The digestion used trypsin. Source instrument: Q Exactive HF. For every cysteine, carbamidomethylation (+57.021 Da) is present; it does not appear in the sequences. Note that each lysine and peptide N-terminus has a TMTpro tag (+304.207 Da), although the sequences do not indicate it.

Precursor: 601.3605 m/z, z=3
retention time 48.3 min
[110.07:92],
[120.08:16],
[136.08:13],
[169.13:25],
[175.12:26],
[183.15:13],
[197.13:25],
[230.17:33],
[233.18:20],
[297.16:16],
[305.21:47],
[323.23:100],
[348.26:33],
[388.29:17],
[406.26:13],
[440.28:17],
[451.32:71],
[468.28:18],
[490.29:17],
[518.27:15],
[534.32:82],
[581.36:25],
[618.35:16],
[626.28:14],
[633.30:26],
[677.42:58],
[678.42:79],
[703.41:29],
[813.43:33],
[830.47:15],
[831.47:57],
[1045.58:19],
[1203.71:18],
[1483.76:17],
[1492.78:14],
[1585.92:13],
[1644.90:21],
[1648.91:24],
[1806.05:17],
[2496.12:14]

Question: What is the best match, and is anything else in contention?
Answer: TQPAQPVVPEK 0.99

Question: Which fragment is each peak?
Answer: b2 = 534.32, y1 = 451.32, y3 = 677.42, intact tag = 305.21, int QPA = 297.16, b5 = 830.47, b1 = 406.26

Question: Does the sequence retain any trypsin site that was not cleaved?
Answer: Count: 0.

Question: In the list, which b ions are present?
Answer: b1, b2 and b5.

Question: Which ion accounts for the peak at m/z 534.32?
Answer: That's b2 at m/z 534.32, in other words the first 2 residues (TQ), charge 1+.